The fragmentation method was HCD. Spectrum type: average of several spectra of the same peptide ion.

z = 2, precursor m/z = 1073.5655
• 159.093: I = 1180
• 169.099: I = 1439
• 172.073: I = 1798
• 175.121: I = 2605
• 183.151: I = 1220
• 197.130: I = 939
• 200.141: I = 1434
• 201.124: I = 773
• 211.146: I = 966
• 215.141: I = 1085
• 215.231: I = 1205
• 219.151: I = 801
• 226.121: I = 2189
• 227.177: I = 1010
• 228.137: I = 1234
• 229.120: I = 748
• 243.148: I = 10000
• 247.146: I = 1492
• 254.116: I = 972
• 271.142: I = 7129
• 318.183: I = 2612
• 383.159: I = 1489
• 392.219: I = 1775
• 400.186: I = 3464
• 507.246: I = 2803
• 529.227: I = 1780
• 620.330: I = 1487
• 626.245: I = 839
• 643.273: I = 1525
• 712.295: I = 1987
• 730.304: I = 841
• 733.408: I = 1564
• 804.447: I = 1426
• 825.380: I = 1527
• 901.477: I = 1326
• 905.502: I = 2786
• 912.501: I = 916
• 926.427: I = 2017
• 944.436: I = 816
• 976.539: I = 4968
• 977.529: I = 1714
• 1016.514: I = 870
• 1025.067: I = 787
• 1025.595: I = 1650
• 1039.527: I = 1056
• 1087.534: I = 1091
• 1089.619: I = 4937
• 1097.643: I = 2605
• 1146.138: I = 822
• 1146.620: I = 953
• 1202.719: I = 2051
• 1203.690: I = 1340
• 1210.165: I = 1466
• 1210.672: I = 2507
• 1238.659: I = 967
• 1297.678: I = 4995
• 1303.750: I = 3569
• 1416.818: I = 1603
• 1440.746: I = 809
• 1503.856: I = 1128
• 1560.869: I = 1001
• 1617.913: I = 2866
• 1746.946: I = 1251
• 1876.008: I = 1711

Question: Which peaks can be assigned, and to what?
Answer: 392.22 y4, 507.25 y5 +D, 620.33 y6 +I, 733.41 y7 +L, 804.45 y8 +A, 905.50 y9 +T, 976.54 y10 +A, 1089.62 y11 +I, 1202.72 y12 +I, 1303.75 y13 +T, 1416.82 y14 +L, 1503.86 y15 +S, 1560.87 y16 +G, 1617.91 y17 +G, 1746.95 y18 +E, 1876.01 y19 +E, 172.07 b1 +(cam)-N, 271.14 b2 +V, 400.19 b3 +E, 529.23 b4 +E, 643.27 b6 +GG, 730.30 b7 +S, 944.44 b9 +LT, 254.12 b2-NH3, 383.16 b3-NH3, 626.25 b6-NH3, 712.30 b7-H2O, 825.38 b8-H2O, 926.43 b9-H2O, 1039.53 b10-H2O, 243.15 a2, 197.13 int. LT-H2O, 201.12 int. SL, 215.14 int. LT, 227.18 int. II, 229.12 int. VE, 977.53 y10 M+1

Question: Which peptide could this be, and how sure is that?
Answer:
* (cam)-NVEEGGSLTIIATALIDTGSK (99%)

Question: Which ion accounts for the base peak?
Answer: At m/z 243.148: a2, corresponding to the first 2 residues (NV), charge 1+, minus CO.

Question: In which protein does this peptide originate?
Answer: Transcription termination factor Rho (rho, P0AG30), residues 306 to 326.